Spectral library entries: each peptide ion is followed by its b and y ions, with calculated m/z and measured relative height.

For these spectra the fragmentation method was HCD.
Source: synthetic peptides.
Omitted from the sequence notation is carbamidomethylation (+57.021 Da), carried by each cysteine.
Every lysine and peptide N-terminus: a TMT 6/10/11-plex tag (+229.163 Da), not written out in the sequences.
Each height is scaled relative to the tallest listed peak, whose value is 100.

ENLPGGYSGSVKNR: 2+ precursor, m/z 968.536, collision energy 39
175.119 10 y1
289.162 3 y2
359.213 36 b1
473.256 100 b2
586.340 42 b3
675.870 18 y11 2+
683.393 2 b4
732.412 4 y12 2+
745.488 3 y4
797.435 3 b6
881.480 4 b13 2+
889.542 4 y6
976.574 5 y7
1191.584 2 b10
1196.658 4 y9
1253.680 6 y10
1350.733 41 y11
1463.817 3 y12
1577.860 5 y13

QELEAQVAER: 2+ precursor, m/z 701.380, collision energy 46
175.119 99 y1
304.162 10 y2
358.229 48 b1
375.199 14 y3
474.267 11 y4
487.271 84 b2
600.355 48 b3
602.326 5 y5
673.363 32 y6
729.398 100 b4
800.435 46 b5
802.405 8 y7
915.489 14 y8
928.494 28 b6
1027.562 3 b7
1044.532 9 y9

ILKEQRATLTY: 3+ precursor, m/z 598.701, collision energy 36
182.081 79 y1
283.129 67 y2
343.254 68 b1
407.302 32 b3 2+
471.823 100 b4 2+
535.852 28 b5 2+
699.945 30 b8 2+
724.399 18 y6
726.425 93 y10 2+
756.487 30 b9 2+
807.011 19 b10 2+
852.457 77 y7
981.500 14 y8

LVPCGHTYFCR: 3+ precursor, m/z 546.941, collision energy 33
175.119 15 y1
335.150 6 y2
343.254 24 b1
442.323 100 b2
447.247 30 b6 2+
470.708 4 y7 2+
482.218 19 y3
497.771 23 b7 2+
550.724 3 y8 2+
579.302 5 b8 2+
599.250 19 y9 2+
645.281 52 y4
648.784 3 y10 2+
652.837 4 b9 2+
699.406 20 b4
732.852 3 b10 2+
746.329 84 y5
756.428 52 b5
883.388 8 y6
940.409 12 y7
1100.440 4 y8
1197.493 6 y9

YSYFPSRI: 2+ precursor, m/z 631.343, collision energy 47
132.102 3 y1
288.203 7 y2
375.235 2 y3
393.234 50 b1
472.288 14 y4
480.266 100 b2
565.795 3 b7 2+
619.356 4 y5
643.329 72 b3
782.420 2 y6
790.397 23 b4
869.452 5 y7

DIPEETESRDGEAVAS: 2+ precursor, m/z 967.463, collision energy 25
345.197 47 b1
458.281 98 b2
533.257 6 y6
555.334 5 b3
643.825 12 b9 2+
684.377 13 b4
701.338 100 b10 2+
794.370 40 b12 2+
795.368 6 y15 2+
813.419 12 b5
829.889 18 b13 2+
879.423 79 b14 2+
891.417 34 y9
914.942 91 b15 2+
1020.459 6 y10
1043.509 33 b7
1121.507 13 y11
1250.550 8 y12
1476.645 27 y14
1589.729 7 y15

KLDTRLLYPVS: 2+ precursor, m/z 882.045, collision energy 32
205.118 2 y2
302.171 18 y3
465.234 6 y4
536.848 13 b5 2+
587.428 16 b1
593.390 7 b6 2+
649.932 20 b7 2+
700.512 4 b2
731.463 40 b8 2+
779.990 16 b9 2+
815.539 100 b3
829.524 26 b10 2+
847.504 2 y7
948.551 76 y8
1063.578 3 y9
1072.688 1 b5
1176.662 5 y10
1298.856 3 b7
1461.919 4 b8

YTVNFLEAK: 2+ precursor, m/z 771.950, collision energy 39
376.276 83 y1
393.234 100 b1
447.313 94 y2
494.281 80 b2
576.355 46 y3
593.350 36 b3
689.440 30 y4
707.393 50 b4
836.508 20 y5
854.461 37 b5
950.551 32 y6
967.545 22 b6
1049.619 15 y7
1096.588 27 b7
1150.667 21 y8
1167.625 10 b8

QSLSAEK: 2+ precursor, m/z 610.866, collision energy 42
358.229 55 b1
376.276 100 y1
445.261 41 b2
505.318 34 y2
558.345 30 b3
576.355 33 y3
645.377 36 b4
663.387 38 y4
716.414 12 b5
776.472 14 y5
845.457 25 b6
863.504 53 y6

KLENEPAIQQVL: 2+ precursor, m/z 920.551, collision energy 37
132.102 4 y1
231.170 3 y2
585.350 51 b6 2+
587.428 11 b1
620.869 100 b7 2+
677.411 33 b8 2+
700.512 5 b2
741.440 25 b9 2+
805.469 7 b10 2+
829.555 7 b3
943.598 10 b4
1072.640 19 b5
1169.693 3 b6
1240.730 11 b7
1353.814 5 b8
1481.873 2 b9